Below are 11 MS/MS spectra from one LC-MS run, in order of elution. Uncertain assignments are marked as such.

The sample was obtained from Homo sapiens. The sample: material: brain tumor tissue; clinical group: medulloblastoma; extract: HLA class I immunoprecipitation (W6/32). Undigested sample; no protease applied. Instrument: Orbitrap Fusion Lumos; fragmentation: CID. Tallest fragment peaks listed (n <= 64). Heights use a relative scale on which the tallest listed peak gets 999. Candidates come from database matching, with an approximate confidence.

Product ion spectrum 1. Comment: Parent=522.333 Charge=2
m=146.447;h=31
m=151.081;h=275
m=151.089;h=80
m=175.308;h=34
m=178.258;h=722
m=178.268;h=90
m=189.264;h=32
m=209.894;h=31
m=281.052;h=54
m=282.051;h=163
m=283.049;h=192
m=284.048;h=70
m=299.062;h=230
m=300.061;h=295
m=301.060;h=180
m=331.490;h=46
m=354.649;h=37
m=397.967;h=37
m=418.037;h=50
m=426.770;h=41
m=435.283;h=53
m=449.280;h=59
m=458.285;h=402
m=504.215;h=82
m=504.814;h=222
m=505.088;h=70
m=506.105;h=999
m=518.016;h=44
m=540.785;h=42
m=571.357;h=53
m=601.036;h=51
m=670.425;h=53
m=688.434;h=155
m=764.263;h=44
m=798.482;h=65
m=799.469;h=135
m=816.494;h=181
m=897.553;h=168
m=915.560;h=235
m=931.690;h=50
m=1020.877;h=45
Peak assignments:
m/z 688.434: y6
m/z 816.494: y7 +Q
m/z 915.560: y8 +V
m/z 458.285: y8(2+)
m/z 571.357: b5
m/z 670.425: b6 +V
m/z 897.553: b8 +NL
m/z 449.280: b8(2+)
m/z 798.482: y7-H2O
m/z 799.469: y7-NH3
Sequence: KVQSKVNLK (firm, 98%)

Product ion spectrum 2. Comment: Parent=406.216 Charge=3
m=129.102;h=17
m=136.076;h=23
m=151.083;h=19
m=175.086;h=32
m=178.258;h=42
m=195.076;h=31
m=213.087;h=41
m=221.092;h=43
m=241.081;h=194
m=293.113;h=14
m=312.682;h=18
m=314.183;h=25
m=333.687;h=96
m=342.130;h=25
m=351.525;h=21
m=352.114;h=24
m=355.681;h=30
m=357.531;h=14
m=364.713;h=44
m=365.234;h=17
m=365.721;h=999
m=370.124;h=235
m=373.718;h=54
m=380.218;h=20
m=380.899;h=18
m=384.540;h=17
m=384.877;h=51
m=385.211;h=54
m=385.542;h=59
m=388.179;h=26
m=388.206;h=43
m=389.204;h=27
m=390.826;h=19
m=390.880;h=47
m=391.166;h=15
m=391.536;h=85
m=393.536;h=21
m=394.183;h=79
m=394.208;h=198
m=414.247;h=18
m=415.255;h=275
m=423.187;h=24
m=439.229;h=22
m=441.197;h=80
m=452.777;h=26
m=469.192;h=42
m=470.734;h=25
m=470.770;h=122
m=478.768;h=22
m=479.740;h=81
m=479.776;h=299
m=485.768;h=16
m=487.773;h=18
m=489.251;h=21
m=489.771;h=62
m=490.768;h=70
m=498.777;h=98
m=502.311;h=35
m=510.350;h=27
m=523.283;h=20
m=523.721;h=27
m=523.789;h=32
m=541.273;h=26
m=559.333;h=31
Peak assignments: none made
Sequence: no reliable match

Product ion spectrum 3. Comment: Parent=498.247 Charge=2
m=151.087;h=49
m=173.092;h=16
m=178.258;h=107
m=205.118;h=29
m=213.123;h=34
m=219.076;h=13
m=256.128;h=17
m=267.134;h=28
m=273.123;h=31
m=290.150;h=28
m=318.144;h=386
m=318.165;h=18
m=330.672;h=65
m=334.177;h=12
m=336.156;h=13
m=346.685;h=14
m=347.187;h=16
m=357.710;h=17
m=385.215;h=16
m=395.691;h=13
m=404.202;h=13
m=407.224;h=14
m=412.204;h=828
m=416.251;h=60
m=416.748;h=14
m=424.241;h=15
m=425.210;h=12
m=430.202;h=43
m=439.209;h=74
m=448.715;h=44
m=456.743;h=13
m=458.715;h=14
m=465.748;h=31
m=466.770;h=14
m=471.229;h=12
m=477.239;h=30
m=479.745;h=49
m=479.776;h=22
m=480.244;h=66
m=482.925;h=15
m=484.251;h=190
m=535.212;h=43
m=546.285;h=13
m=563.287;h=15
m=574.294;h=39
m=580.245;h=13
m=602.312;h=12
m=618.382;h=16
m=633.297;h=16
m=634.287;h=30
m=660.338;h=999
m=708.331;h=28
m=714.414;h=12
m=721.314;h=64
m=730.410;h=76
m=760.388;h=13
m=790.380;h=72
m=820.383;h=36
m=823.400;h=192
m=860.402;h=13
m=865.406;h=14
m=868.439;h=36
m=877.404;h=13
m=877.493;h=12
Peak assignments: none made
Sequence: no reliable match

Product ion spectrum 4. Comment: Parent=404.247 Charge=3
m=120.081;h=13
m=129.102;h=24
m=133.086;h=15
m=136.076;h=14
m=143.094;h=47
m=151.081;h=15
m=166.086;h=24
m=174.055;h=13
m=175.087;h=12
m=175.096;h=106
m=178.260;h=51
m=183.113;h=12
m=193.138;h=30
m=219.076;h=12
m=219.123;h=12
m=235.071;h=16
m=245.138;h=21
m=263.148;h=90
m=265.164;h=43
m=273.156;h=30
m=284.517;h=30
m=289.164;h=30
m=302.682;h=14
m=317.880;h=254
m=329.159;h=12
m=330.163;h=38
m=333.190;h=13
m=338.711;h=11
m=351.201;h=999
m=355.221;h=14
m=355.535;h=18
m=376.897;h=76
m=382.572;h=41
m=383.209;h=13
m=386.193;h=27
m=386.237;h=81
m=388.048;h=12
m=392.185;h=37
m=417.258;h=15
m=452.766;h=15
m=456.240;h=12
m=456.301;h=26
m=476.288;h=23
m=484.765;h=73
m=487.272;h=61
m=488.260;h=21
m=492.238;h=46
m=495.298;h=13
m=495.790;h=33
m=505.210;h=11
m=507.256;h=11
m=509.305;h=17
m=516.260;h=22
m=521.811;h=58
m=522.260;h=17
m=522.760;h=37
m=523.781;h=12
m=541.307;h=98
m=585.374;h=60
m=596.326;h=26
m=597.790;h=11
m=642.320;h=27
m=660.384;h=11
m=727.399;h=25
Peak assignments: none made
Sequence: not identified

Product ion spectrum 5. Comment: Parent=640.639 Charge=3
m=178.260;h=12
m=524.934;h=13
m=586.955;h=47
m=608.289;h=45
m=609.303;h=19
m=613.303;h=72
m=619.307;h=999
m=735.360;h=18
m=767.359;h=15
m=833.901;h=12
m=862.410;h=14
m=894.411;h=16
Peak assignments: none made
Sequence: no peptide assigned

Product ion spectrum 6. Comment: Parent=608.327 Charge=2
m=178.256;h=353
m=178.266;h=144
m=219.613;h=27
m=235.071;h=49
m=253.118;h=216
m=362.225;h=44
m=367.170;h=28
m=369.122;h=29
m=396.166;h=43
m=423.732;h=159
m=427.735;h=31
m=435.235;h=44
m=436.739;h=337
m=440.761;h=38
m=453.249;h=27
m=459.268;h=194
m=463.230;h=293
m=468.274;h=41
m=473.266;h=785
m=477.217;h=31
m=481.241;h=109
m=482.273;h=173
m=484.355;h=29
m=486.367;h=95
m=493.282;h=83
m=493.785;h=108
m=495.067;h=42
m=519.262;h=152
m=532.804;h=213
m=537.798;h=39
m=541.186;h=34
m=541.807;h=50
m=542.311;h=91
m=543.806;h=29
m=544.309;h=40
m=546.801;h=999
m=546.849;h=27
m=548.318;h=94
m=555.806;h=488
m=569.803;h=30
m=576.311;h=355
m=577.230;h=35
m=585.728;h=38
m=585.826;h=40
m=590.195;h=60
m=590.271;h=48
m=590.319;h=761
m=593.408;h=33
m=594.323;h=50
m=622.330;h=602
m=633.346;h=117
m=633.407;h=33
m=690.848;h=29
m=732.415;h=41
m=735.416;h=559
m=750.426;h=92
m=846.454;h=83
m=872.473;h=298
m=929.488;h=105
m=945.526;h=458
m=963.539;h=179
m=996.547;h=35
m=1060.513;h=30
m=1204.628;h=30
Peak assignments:
m/z 253.118: y2 +FS
m/z 622.330: y6
m/z 735.416: y7 +I
m/z 872.473: y8 +H
m/z 436.739: y8(2+)
m/z 493.282: y9(2+) +I
m/z 543.806: y10(2+) +T
m/z 481.241: b4
m/z 594.323: b5 +I
m/z 750.426: b6 +R
m/z 963.539: b9 +GGV
m/z 482.273: b9(2+)
m/z 555.806: b10(2+) +F
m/z 427.735: y8-H2O(2+)
m/z 463.230: b4-H2O
m/z 576.311: b5-H2O
m/z 732.415: b6-H2O
m/z 846.454: b8-H2O
m/z 423.732: b8-H2O(2+)
m/z 945.526: b9-H2O
m/z 473.266: b9-H2O(2+)
m/z 546.801: b10-H2O(2+)
Sequence: ETIHIRGGVFS (firm, 99%)

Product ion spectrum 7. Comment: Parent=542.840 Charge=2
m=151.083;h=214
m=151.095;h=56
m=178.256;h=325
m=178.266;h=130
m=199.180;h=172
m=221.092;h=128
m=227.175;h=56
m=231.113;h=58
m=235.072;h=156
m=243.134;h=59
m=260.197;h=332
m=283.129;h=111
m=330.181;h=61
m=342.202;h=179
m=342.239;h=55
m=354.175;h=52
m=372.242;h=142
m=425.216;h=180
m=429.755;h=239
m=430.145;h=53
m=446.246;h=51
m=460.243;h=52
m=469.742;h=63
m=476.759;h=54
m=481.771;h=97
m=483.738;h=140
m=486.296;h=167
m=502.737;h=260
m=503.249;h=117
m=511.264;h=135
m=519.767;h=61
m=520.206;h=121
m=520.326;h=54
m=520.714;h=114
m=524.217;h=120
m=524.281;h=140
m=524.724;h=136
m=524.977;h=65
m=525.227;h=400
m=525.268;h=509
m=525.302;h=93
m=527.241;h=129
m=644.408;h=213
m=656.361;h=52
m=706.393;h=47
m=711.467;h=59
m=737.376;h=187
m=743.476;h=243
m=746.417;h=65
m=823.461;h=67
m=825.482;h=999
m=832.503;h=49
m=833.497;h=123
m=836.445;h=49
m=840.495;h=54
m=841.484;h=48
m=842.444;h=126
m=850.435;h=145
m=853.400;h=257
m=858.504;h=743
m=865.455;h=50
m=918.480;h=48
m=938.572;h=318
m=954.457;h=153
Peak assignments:
m/z 260.197: y2 +LK
m/z 644.408: y5 +VRE
m/z 743.476: y6 +V
m/z 372.242: y6(2+)
m/z 858.504: y7 +D
m/z 429.755: y7(2+)
m/z 486.296: y8(2+) +L
m/z 227.175: b2 +IL
m/z 342.202: b3 +D
m/z 825.482: b7
m/z 938.572: b8 +L
m/z 840.495: y7-H2O
m/z 841.484: y7-NH3
m/z 199.180: a2
Sequence: ILDVVRELK (good, 95%)

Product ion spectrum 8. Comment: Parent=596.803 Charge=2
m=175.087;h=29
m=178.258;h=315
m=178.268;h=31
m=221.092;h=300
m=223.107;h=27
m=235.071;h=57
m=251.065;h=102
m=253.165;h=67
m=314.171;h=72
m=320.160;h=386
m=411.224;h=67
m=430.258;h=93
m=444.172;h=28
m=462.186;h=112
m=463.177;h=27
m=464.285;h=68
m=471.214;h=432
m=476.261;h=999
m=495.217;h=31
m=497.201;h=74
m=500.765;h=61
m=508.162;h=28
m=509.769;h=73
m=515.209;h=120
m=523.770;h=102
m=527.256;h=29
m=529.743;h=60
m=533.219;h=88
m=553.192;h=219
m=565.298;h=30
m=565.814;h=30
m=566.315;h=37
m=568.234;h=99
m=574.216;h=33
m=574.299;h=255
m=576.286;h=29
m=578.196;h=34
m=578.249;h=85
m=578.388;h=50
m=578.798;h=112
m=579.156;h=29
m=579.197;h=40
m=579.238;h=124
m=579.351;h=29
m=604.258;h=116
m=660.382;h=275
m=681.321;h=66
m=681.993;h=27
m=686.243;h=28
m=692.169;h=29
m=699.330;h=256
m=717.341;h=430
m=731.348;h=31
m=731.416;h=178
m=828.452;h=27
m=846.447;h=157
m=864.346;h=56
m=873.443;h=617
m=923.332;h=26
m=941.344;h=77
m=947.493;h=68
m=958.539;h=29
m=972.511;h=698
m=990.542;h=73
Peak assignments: none made
Sequence: no peptide assigned

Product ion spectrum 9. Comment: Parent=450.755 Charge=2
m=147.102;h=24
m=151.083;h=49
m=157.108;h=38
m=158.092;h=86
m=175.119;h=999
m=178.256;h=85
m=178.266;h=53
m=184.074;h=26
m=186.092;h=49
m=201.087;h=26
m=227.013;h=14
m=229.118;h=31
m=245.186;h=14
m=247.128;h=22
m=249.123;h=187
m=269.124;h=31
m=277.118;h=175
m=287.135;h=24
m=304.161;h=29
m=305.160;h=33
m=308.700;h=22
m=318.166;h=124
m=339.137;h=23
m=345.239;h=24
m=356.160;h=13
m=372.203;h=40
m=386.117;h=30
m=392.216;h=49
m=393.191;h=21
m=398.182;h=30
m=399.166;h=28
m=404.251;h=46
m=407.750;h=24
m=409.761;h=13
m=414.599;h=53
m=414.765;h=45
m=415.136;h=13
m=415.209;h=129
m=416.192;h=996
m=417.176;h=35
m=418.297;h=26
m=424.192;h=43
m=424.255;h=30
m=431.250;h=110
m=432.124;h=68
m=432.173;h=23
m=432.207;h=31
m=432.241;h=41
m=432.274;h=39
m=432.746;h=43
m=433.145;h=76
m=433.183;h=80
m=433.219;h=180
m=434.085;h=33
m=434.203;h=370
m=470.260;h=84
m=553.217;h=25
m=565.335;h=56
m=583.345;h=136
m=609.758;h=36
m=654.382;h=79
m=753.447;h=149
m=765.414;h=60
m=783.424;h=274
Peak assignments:
m/z 247.128: y2 +EV
m/z 318.166: y3 +A
m/z 431.250: y4 +I
m/z 470.260: b5
m/z 583.345: b6 +I
m/z 654.382: b7 +A
m/z 783.424: b8 +E
m/z 229.118: y2-H2O
m/z 753.447: y8-H2O
m/z 565.335: b6-H2O
m/z 765.414: b8-H2O
Sequence: ELGGIIAEV (good, 85%)

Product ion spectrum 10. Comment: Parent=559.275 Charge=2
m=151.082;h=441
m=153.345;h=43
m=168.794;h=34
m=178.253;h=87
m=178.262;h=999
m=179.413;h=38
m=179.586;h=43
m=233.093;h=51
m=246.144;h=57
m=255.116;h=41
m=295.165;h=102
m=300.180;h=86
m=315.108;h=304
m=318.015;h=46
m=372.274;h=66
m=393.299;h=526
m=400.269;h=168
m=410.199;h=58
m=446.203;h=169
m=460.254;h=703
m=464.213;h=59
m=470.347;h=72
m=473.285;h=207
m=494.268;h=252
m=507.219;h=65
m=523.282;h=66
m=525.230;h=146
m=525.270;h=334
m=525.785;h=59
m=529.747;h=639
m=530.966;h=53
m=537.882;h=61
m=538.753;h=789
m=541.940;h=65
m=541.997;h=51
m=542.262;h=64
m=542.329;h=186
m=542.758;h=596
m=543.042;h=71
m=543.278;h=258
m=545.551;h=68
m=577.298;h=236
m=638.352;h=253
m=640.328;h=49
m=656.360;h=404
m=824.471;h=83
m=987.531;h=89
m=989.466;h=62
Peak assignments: none made
Sequence: unknown

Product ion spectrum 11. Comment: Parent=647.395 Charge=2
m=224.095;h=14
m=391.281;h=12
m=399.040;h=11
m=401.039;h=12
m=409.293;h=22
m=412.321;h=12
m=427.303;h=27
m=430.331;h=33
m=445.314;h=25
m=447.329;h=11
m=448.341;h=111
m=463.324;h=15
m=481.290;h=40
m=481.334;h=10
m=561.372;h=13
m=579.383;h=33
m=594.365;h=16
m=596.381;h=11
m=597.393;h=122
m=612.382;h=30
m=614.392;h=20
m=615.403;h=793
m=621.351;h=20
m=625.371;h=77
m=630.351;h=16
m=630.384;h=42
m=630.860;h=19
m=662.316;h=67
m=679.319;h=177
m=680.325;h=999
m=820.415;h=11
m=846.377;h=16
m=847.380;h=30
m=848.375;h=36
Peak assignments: none made
Sequence: no peptide assigned